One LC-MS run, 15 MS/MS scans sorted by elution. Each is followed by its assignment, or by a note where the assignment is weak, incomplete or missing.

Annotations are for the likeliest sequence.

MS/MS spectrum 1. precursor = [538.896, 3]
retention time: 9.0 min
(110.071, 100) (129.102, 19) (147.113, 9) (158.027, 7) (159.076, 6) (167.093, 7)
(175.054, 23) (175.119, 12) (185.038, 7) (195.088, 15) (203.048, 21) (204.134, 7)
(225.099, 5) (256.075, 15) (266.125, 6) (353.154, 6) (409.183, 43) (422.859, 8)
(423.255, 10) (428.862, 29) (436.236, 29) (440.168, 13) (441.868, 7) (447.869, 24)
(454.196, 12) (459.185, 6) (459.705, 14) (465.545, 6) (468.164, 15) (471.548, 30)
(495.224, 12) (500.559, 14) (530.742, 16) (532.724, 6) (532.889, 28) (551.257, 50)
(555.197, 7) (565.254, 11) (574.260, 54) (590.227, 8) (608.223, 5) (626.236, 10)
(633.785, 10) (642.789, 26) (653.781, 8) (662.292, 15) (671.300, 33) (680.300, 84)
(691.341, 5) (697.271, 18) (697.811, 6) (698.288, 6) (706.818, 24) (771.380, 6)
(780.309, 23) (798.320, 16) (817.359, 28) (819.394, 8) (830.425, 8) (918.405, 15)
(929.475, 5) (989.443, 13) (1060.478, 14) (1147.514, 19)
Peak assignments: -
Matches: no reliable match

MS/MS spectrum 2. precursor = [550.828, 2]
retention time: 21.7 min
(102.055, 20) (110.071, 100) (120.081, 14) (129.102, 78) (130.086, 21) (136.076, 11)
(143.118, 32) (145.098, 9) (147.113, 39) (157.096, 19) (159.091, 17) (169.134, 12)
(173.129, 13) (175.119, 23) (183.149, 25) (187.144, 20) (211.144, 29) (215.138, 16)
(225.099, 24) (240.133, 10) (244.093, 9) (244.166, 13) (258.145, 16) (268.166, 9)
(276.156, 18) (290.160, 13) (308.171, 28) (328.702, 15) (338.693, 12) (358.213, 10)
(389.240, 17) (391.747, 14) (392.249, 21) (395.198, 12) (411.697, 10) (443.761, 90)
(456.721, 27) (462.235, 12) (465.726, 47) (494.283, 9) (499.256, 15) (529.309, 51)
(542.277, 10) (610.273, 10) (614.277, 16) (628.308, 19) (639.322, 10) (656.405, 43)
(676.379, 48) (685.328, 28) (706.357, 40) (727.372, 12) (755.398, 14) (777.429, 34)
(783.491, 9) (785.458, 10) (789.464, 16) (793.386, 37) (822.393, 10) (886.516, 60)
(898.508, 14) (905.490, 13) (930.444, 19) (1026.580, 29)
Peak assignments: 102.055 (immonium E), 120.081 (immonium F), 175.119 (y(1)), 187.144 (a(2)), 215.138 (b(2)), 338.693 (y(5)++), 358.213 (int(PLF)), 443.761 (y(7)++), 494.283 (y(8)++), 529.309 (y(4)), 676.379 (y(5)), 789.464 (y(6)), 886.516 (y(7))
Matches:
1. LTPLFPKER, probable
Apparently also in the isolation window: AVHSPFWEK (2+, m/z 550.78): 147.113 (y(1)), 276.156 (y(2)), 308.171 (b(3)), 462.235 (y(3)), 639.322 (b(6)), 706.357 (y(5)), 793.386 (y(6)), 930.444 (y(7))

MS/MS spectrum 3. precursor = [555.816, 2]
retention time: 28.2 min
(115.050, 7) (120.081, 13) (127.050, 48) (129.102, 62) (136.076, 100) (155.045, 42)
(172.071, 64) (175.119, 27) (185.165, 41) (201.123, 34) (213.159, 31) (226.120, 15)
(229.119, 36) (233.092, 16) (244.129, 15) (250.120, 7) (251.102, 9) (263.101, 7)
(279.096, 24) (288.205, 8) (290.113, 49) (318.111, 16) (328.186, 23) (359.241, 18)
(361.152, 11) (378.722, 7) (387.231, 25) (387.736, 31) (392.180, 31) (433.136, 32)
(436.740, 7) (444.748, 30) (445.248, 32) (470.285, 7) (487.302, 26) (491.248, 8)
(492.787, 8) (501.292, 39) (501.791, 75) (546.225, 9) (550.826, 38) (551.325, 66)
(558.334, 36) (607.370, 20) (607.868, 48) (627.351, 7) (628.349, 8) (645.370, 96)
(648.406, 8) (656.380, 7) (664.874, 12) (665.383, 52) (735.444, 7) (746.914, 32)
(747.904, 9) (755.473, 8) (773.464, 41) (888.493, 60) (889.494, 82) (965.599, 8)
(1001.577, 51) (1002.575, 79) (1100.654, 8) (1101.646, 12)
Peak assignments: 175.119 (y(1)), 201.123 (b(2)), 288.205 (y(2)), 558.334 (y(5)), 627.351 (y(6)-H2O), 628.349 (y(6)-NH3), 645.370 (y(6))
Matches:
1. SLPPASVNGIR, likely
Apparently also in the isolation window: GNYDLVLDKSAQALR (3+, m/z 554.97): 172.071 (b(2)), 359.241 (y(3)), 487.302 (y(4)), 773.464 (y(7)), 888.493 (y(8)), 1001.577 (y(9))

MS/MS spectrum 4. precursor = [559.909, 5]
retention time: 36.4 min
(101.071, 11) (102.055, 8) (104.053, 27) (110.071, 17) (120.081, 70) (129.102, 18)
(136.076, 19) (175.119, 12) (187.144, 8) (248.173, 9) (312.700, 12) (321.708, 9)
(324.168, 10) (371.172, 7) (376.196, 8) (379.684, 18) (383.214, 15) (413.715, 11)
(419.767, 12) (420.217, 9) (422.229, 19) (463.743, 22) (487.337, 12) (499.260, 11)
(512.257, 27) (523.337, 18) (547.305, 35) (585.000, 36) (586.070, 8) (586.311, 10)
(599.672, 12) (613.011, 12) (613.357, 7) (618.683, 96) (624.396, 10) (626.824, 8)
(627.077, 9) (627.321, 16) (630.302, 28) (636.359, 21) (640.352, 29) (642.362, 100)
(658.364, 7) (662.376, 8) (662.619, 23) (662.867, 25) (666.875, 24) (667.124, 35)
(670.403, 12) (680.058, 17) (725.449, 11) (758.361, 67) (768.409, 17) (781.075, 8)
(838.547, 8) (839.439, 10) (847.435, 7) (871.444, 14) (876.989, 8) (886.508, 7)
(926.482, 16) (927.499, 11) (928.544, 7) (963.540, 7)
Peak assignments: -
Matches: unidentified

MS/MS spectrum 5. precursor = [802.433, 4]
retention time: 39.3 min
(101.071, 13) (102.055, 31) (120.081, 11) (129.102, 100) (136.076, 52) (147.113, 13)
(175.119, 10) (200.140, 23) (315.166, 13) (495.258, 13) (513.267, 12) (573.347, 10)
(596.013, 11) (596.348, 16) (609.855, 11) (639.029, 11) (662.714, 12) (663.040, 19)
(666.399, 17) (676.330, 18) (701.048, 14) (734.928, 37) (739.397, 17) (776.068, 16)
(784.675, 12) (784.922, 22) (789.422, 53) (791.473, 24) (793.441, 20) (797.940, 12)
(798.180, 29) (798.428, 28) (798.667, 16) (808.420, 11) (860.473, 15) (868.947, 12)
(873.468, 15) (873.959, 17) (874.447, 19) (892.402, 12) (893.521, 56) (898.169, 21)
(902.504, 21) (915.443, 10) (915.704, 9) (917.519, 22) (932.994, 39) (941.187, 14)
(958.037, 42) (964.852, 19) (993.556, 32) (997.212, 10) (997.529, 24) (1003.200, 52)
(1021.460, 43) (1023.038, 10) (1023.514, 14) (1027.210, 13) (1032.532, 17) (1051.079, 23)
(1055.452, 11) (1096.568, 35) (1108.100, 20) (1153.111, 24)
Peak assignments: -
Matches: none found

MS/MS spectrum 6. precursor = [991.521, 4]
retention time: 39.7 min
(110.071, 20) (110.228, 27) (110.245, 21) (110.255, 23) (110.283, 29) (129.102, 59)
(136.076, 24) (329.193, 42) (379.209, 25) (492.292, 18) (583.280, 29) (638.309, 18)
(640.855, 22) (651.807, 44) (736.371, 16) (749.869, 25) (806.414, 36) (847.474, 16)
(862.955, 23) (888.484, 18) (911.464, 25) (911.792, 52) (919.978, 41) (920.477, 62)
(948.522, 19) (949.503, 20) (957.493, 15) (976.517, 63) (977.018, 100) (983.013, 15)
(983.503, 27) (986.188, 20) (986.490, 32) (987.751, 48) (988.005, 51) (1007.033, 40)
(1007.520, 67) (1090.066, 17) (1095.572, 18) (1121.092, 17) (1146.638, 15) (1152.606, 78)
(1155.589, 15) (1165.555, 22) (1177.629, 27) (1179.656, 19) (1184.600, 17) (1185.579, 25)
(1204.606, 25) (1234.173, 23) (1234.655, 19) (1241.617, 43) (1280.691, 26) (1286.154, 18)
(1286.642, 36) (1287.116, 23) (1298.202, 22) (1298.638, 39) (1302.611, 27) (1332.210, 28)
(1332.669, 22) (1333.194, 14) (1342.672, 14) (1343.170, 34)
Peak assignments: -
Matches: none found

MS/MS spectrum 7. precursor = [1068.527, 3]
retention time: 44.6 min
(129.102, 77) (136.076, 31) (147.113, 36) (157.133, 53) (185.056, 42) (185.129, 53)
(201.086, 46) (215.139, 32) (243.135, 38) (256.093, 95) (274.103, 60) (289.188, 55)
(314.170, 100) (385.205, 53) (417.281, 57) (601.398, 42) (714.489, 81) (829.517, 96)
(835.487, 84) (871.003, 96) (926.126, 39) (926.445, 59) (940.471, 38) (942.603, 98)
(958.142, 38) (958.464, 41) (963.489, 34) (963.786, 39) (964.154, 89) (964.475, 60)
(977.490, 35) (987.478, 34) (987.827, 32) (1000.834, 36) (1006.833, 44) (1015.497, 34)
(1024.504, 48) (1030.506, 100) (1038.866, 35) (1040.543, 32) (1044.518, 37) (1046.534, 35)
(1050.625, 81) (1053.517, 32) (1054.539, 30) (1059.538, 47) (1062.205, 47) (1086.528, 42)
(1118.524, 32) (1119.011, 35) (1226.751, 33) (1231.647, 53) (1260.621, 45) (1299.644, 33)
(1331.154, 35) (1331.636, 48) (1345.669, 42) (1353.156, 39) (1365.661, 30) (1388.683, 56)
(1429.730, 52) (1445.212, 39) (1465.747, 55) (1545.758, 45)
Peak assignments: -
Matches: not identified

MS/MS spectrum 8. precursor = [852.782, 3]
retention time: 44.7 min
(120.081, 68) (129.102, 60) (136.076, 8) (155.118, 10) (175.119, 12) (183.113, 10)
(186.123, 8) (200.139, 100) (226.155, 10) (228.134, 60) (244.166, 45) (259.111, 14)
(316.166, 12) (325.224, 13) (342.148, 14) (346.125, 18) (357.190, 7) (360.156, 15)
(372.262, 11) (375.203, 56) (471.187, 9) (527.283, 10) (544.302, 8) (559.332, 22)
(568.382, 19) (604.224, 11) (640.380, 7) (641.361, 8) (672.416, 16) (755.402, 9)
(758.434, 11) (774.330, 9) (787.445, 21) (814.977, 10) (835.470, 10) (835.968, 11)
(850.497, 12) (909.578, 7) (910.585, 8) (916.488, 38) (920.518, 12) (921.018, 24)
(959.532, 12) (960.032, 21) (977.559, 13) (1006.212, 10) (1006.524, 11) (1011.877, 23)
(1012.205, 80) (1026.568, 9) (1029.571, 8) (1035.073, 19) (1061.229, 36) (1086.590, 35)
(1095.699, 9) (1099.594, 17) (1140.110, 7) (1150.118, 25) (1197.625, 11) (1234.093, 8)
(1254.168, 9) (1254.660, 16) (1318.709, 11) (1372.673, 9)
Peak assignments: 175.119 (y(1)), 259.111 (b(2)), 342.148 (b(3)-H2O), 346.125 (int(TED)), 360.156 (b(3)), 471.187 (b(4)-H2O), 559.332 (y(5)), 604.224 (b(5)), 672.416 (y(6)), 774.330 (b(7)), 787.445 (y(7)), 835.470 (y(15)++), 835.968 (y(15)++ iso1), 916.488 (y(8)), 920.518 (y(17)++), 921.018 (y(17)++ iso1), 1029.571 (y(9)), 1086.590 (y(10))
Matches:
1. [Acetyl]-CITEDLGIKLENVGIEDLGQAKR, confident
Apparently also in the isolation window: NLFPATEKLDGCTVSMALYDAAGKLVEPVKPK (4+, m/z 852.20): 228.134 (b(2)), 244.166 (y(2)), 372.262 (y(3)), 375.203 (b(3)), 568.382 (y(5)), 909.578 (y(8))

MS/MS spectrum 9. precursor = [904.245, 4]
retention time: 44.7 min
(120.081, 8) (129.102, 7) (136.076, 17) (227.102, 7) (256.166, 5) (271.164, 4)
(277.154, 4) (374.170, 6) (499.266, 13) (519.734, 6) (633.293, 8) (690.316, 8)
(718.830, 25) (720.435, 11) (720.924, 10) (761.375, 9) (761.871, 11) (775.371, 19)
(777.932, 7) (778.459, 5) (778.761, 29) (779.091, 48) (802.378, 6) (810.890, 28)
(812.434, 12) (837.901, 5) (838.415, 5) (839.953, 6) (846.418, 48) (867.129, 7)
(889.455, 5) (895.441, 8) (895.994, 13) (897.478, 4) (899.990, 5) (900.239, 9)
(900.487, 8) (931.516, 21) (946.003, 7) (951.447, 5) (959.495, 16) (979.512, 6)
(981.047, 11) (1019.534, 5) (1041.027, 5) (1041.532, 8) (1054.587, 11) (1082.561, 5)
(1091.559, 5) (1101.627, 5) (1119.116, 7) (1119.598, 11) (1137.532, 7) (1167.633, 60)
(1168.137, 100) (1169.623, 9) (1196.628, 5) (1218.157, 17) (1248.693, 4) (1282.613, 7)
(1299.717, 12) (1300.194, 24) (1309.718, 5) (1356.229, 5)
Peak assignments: -
Matches: no peptide assigned

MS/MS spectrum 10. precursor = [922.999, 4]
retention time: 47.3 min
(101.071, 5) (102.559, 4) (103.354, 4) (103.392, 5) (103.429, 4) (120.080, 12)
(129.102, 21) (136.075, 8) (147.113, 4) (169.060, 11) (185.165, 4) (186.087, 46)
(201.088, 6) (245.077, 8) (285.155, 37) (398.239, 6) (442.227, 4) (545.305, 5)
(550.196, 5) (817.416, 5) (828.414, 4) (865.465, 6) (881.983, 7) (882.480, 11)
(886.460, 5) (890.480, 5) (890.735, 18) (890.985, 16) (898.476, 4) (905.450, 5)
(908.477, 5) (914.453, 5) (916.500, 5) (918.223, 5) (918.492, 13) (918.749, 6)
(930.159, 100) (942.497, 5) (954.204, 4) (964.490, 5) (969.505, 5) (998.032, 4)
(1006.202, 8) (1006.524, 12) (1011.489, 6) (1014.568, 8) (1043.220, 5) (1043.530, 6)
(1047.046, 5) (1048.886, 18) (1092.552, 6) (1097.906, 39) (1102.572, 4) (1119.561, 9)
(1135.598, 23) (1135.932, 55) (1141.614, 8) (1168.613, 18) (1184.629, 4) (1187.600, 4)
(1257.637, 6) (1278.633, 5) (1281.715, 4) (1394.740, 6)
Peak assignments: 101.071 (immonium Q), 120.080 (immonium F), 129.102 (y(1)-H2O), 136.075 (immonium Y), 147.113 (y(1)), 169.060 (b(2)-NH3), 186.087 (b(2)), 201.088 (int(EA)), 285.155 (b(3)), 398.239 (b(4)), 545.305 (b(5)), 881.983 (y(15)++), 882.480 (y(15)++ iso1), 918.492 (precursor-H2O++++), 918.749 (precursor-H2O++++ iso1), 930.159 (y(24)+++), 1006.202 (y(26)+++), 1048.886 (y(27)+++), 1092.552 (y(9)-NH3), 1097.906 (y(28)+++), 1135.598 (y(29)+++), 1135.932 (y(29)+++ iso1), 1168.613 (y(30)+++), 1394.740 (y(24)++)
Matches:
1. GQVLFQIDPRPFQATLDQAQGRLEQYEATLKK, probable

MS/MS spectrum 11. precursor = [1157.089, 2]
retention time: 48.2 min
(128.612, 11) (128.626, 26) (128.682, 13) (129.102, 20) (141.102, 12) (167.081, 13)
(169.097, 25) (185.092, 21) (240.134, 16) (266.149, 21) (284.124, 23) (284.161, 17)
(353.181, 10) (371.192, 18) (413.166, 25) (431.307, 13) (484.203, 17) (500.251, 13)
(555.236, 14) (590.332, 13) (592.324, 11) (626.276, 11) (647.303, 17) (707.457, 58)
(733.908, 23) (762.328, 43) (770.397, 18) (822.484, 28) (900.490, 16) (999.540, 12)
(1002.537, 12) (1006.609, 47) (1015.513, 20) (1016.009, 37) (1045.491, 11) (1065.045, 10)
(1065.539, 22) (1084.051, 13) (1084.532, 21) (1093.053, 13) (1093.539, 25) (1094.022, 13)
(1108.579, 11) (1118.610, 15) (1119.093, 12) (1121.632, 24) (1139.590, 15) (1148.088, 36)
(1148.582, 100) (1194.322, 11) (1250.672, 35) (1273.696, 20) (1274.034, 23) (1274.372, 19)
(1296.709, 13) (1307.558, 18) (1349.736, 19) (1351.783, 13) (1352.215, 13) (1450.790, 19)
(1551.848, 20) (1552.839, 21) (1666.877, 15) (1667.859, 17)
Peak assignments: -
Matches: no reliable match

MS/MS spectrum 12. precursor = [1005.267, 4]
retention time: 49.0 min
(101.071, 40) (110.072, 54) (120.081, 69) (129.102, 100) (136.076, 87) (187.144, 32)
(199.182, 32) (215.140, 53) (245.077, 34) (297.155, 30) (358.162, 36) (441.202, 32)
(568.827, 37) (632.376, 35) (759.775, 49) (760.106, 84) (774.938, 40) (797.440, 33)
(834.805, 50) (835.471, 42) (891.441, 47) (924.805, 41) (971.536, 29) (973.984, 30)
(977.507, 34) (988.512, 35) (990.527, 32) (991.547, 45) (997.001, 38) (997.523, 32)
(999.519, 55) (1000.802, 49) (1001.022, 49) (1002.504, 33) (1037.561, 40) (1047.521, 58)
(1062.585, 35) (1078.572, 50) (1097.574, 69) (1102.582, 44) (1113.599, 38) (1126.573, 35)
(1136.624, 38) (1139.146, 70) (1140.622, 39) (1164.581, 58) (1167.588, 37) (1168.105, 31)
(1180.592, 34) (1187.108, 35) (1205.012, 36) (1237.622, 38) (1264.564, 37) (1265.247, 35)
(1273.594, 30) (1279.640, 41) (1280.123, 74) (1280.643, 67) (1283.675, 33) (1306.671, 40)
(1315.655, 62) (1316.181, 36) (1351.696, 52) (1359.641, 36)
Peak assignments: -
Matches: no reliable match

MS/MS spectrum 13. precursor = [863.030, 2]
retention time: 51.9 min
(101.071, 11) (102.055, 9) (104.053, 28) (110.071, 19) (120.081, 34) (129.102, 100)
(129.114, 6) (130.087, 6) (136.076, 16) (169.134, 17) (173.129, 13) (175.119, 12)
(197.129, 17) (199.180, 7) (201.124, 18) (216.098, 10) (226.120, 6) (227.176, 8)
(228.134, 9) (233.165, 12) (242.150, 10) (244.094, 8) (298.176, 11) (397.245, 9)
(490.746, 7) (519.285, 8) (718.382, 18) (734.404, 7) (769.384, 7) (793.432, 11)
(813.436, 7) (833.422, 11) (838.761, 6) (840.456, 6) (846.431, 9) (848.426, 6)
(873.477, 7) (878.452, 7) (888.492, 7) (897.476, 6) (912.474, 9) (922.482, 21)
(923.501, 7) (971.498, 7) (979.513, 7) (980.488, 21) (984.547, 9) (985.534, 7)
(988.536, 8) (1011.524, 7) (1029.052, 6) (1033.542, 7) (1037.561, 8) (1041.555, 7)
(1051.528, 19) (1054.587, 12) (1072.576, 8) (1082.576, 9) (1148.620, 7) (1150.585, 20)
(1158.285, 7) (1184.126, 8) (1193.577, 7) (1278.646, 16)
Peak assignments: -
Matches: none found

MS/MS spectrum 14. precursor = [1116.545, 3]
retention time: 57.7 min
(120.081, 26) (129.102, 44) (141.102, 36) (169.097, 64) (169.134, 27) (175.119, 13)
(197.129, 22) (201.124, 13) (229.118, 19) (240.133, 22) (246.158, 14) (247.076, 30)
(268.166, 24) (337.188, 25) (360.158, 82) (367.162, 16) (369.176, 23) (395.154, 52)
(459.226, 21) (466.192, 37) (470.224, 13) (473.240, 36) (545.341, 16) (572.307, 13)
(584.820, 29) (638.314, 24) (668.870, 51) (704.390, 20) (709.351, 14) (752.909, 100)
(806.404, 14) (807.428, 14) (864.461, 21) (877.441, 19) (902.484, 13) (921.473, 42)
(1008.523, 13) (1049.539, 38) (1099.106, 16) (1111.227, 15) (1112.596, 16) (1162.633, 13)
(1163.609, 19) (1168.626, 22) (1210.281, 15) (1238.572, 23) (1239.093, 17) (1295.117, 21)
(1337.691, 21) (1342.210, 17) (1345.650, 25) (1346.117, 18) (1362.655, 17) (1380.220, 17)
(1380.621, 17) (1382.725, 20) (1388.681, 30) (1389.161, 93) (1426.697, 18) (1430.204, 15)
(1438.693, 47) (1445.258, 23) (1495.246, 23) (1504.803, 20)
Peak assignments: -
Matches: unidentified

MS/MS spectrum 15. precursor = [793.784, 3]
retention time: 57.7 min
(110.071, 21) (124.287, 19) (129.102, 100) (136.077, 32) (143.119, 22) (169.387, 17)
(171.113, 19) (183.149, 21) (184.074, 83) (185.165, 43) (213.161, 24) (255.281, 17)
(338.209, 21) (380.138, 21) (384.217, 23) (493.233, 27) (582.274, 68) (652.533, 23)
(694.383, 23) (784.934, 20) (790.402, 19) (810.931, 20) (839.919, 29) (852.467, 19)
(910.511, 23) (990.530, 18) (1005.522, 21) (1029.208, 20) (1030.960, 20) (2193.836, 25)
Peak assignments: -
Matches: not identified

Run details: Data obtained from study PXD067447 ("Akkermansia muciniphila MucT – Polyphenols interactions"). This sample is of Akkermansia muciniphila ATCC BAA-835 origin. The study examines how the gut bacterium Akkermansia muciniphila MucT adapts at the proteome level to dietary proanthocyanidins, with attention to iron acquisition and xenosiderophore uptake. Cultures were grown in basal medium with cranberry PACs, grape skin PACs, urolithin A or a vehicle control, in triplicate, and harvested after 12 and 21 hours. Sample details: strain: MucT (ATCC BAA-835); material: cells; medium: basal medium; treatment: vehicle control; time: 12 h. The peptides come from proteins digested with trypsin. The measurements used Orbitrap Exploris 480 as the mass spectrometer and HCD for fragmentation.